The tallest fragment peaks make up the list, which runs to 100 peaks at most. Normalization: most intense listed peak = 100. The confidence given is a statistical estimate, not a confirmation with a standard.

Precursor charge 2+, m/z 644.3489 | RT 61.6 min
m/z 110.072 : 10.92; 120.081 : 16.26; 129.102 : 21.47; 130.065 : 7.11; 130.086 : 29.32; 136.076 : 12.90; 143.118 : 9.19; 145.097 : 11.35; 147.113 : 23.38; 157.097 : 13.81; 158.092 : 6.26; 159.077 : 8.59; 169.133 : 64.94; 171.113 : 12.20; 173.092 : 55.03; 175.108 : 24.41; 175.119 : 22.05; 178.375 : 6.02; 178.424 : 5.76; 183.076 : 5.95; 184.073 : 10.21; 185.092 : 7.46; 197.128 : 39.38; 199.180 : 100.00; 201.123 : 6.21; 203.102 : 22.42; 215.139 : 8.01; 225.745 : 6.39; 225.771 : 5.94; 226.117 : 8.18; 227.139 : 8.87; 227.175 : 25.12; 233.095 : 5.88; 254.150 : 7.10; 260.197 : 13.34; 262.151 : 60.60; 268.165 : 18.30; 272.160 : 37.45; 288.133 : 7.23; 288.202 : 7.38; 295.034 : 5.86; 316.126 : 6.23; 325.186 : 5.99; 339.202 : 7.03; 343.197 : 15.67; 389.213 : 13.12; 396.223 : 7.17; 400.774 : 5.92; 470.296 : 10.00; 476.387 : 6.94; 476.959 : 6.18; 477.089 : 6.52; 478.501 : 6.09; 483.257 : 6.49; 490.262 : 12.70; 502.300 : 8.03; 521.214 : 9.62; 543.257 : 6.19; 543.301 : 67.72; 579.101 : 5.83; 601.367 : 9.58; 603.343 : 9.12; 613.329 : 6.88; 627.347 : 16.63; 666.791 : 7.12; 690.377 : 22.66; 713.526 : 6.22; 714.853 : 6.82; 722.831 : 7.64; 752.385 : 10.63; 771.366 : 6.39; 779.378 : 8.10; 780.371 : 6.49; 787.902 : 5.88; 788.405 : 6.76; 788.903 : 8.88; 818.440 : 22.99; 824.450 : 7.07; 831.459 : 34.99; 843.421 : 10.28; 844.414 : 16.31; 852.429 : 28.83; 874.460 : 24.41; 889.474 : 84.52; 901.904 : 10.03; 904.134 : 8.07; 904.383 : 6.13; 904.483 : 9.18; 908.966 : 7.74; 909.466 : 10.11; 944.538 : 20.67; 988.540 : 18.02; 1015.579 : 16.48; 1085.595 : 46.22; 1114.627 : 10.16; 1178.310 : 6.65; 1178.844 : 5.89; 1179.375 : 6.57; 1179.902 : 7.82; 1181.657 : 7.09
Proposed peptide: TTPVAQSILDSR
Match confidence: 0.99
Modified residues: none; Elemental formula: C54H94N16O20; Theoretical neutral mass: 1286.6830 Da; Intensity explained: 32%; Bonds covered: 9 of 11; From protein: Uncharacterized protein family FLILHELTA (A0A0F7SPI8); Residues: 123-134; Measured neutral mass: 1286.683 Da; Residues the ladder does not order: L9-D10
Fragment assignments:
  889.474 y8
  543.301 y10^2
  262.151 y2
  1085.595 y10
  272.160 a3
  175.108 a2
  818.440 y7
  690.377 y6
  203.102 b2
  175.119 y1
  268.165 internal-PVA
  988.540 y9
  490.262 y4
  603.343 y5
  185.092 b2-H2O
  396.223 internal-PVAQ
  483.257 internal-PVAQS
  158.092 y1-NH3

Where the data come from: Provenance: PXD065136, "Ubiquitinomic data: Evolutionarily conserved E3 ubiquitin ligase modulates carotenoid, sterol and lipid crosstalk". Sample organism: Phaffia rhodozyma. Digestion: trypsin. MS2 spectra: HCD, acquired on Q Exactive HF-X.